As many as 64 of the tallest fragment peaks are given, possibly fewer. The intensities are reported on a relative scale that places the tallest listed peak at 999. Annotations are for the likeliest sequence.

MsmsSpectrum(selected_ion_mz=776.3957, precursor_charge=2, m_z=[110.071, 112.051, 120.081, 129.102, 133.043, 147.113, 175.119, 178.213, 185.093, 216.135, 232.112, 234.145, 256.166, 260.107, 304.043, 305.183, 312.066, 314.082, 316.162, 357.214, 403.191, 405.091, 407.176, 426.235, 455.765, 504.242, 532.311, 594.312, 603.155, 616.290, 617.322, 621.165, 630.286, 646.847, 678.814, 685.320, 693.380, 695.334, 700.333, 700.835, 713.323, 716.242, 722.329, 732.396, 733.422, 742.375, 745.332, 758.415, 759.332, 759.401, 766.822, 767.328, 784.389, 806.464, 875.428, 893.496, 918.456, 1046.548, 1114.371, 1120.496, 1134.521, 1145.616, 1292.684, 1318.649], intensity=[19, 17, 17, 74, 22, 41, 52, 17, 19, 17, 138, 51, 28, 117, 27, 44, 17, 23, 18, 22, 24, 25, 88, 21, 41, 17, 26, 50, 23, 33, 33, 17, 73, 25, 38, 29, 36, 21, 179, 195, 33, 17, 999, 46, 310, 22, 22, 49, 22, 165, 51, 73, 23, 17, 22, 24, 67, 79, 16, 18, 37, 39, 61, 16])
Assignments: 147.11 [y1 +K], 234.15 [y2 +S], 305.18 [y3 +A], 532.31 [y5 +NI], 732.40 [y7 +AE], 918.46 [y9 +DA], 1046.55 [y10 +K], 1145.62 [y11 +V], 1292.68 [y12 +F], 646.85 [y12^2+], 260.11 [b2 +C(cam)V], 407.18 [b3 +F], 1134.52 [b10], 1318.65 [b12 +IA], 129.10 [y1-18], 216.14 [y2-18], 133.04 [a1], 232.11 [a2], 120.08 [immonium F]
Putative peptide: C(cam)VFVKDAAENIASK
Confidence: confident
Modified residues: carbamidomethylation on C1
Molecular formula: C67H110N18O22S
Mass error: +0.4 ppm
Backbone bonds with an ion: 10 of 13
Observed mass: 1550.777 Da

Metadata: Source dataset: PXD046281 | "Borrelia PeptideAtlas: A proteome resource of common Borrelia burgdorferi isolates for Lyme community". The analysed material came from Borreliella burgdorferi. Proteome resource for common Borrelia burgdorferi isolates, built from total proteome, secretome and membrane proteome datasets of laboratory and infective isolates grown under different conditions. These runs cover B31 in stationary phase, surface-biotinylated membrane proteome of B31-5A4, and a high pH fractionated total proteome of B31-5A4. Sample details: run type: fraction series; strain: B31-5A4; extract: total proteome, high pH reversed-phase fractionation; fraction: fraction 1.